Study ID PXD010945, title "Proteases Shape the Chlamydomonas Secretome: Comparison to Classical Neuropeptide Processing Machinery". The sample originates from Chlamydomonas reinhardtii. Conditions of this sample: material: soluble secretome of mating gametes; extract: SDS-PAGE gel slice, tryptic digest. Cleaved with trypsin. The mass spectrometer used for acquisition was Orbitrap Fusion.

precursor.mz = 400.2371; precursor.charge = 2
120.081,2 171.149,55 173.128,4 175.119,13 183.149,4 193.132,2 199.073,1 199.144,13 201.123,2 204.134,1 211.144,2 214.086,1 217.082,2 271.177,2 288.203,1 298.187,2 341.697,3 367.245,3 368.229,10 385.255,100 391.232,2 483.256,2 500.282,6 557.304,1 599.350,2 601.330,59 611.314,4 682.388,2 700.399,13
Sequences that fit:
- VVTDPIR - almost certain
Chemical formula: C35H62N10O11
Mass error: -0.4 ppm
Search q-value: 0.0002
What each peak is: 175.119 [y1], 288.203 [y2], 385.255 [y3], 500.282 [y4], 601.330 [y5], 700.399 [y6], 199.144 [b2], 271.177 [y2-NH3], 367.245 [y3-H2O], 368.229 [y3-NH3], 483.256 [y4-NH3], 682.388 [y6-H2O], 341.697 [y6-H2O(2+)], 171.149 [a2], 391.232 [prec-H2O(2+)], 173.128 [VT-CO internal], 183.149 [PI-CO internal], 199.073 [TD-H2O internal], 201.123 [VT internal], 211.144 [PI internal], 217.082 [TD internal]